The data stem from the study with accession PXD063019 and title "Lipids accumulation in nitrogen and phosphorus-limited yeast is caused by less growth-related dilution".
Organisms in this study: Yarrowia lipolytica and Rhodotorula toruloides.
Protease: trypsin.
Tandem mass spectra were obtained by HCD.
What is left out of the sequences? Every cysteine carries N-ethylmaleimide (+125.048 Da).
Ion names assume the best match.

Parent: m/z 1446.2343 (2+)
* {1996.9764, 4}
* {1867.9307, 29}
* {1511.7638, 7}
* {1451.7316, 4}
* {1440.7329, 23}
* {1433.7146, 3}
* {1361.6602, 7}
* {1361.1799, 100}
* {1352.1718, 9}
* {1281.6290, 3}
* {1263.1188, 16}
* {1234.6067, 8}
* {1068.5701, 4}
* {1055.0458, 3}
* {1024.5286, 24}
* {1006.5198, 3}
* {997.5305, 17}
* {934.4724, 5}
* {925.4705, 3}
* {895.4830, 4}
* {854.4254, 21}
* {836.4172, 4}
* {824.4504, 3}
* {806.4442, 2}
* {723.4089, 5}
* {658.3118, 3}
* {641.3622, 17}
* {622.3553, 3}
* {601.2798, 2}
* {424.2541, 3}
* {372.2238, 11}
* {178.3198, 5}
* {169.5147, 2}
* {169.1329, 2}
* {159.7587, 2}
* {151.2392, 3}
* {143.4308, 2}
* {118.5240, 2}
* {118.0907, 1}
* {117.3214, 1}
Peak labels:
ion	m/z
y3	372.2238
y6	641.3622
y10	997.5305
y11	1068.5701
y15	1440.7329
y16	1511.7638
y20	1867.9307
y20++	934.4724
y21	1996.9764
y26++	1234.6067
y27++	1263.1188
y29++	1361.1799
b5	424.2541
b7	622.3553
b8	723.4089
b9	824.4504
b10	895.4830
b11	1024.5286
b16	1451.7316
y20-H2O++	925.4705
y29-H2O++	1352.1718
b9-H2O	806.4442
b11-H2O	1006.5198
b16-H2O	1433.7146
internal PTTTAQ[+0.9840]	601.2798
Matches:
1. AVPVGPTTTAQ[+0.9840]PGTTAPSSTAPASTPATPQK: fairly confident
Elemental formula: C124H203N33O46; Theoretical neutral mass: 2890.4560 Da; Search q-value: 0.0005; Order not shown by the fragments: A1-V2, P3-V4, P6-T7, P12-T15, P17-T20, P22-T25, P26-T28, P29-K31